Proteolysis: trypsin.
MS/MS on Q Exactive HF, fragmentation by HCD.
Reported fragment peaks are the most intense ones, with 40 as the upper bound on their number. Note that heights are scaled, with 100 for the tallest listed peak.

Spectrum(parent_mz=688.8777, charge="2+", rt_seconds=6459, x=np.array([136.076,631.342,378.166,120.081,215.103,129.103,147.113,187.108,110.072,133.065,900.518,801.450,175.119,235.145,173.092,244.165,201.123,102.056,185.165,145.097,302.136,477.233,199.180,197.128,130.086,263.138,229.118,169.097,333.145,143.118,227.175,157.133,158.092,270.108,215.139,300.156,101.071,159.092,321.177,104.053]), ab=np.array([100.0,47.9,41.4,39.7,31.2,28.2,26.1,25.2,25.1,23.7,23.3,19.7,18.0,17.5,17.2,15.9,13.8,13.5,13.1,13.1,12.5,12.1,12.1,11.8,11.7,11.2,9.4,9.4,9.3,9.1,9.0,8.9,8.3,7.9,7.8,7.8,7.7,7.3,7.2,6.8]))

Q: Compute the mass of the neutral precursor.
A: It comes to 1375.741 Da, via (m/z − 1.00728) × 2.

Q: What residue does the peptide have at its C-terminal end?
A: Lysine [K].

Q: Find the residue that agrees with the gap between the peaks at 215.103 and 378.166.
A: The gap comes to 163.063. The residue that fits is tyrosine (Y), residue mass 163.063.

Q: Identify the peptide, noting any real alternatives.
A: DVYVVGIPAAASSK
Confidence: 99%

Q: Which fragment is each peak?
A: 129.103 is y1-H2O | 130.086 is y1-NH3 | 136.076 is imm. Y | 147.113 is y1 | 169.097 is int PA | 187.108 is a2 | 215.103 is b2 | 235.145 is int VY-CO | 263.138 is int VY | 321.177 is y3 | 378.166 is b3 | 477.233 is b4 | 631.342 is y7 | 801.450 is y9 | 900.518 is y10